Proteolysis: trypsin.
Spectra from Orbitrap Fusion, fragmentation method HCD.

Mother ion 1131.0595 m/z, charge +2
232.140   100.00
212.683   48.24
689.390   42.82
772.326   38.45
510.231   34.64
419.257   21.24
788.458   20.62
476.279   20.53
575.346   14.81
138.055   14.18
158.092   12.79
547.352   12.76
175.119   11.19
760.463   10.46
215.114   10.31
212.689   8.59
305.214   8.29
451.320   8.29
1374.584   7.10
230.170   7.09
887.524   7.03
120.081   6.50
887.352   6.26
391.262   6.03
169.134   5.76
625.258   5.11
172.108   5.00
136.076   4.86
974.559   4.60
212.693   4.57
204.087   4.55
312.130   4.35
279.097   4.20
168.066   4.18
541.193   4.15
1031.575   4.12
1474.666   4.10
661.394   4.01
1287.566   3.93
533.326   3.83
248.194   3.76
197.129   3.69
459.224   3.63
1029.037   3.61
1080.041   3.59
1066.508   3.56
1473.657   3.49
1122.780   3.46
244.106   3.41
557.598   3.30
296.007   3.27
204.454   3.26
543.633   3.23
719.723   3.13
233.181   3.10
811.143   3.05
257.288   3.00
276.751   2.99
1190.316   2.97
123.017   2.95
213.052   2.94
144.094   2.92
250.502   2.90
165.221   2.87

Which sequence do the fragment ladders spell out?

The precursor m/z of 1131.0595 at charge 2+ translates to a neutral mass of 2260.104 Da.

y ladder as read from the C-terminus, with water plus a proton (19.018) as the base:
y1 175.119: +156.101 = R
y2 232.140: +57.021 = G
y4 510.231: +278.091 = a gap that fits D + Y, or F + M, or M + M(+15.99) (order open)
y5 625.258: +115.027 = D
y6 772.326: +147.068 = F
y7 887.352: +115.026 = D
y(n) 1287.566: +400.214 = a stretch of undetermined residues
y(n) 1374.584: +87.018 = S
y(n) 1473.657: +99.073 = V
MH+ minus the last y ion: 787.45 = a stretch of undetermined residues

With a proton (1.007) as the starting point, the b ladder from the N-terminus reads:
b1 419.257: +418.250 = N with the terminal +304.21
b2 476.279: +57.022 = G
b3 575.346: +99.067 = V
b4 689.390: +114.044 = N
b5 788.458: +99.068 = V
b6 887.524: +99.066 = V
b7 974.559: +87.035 = S
b8 1031.575: +57.016 = G

From b 1031.575, y 887.352 and the neutral mass: 343.19 = a stretch of undetermined residues

Combined: (+304.21)-NGVNVVSG(343.19 Da)DFD(278.091 Da)GR. These steps give only the mass of each gap.

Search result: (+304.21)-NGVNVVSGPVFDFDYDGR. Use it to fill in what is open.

PVF accounts for the 343.19 gap (calc. 343.190).
YD accounts for the 278.091 gap (calc. 278.090).
Peptide mass: 2260.109 Da (calculated).

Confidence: 0.99
Labelled peaks: y2 = 232.140; b4 = 689.390; y6 = 772.326; y4 = 510.231; b1 = 419.257; b5 = 788.458; b2 = 476.279; b3 = 575.346; y1-NH3 = 158.092; a3 = 547.352; y1 = 175.119; a5 = 760.463; y2-NH3 = 215.114; whole tag = 305.214; y12 = 1374.584; b6 = 887.524; Imm-F = 120.081; y7 = 887.352; a1 = 391.262; internal PV-CO = 169.134; y5 = 625.258; Imm-Y = 136.076; b7 = 974.559; internal DY = 279.097; internal DFDY = 541.193; b8 = 1031.575; y13+i = 1474.666; a4 = 661.394; y11 = 1287.566; internal PV = 197.129; internal PVFD = 459.224; y13 = 1473.657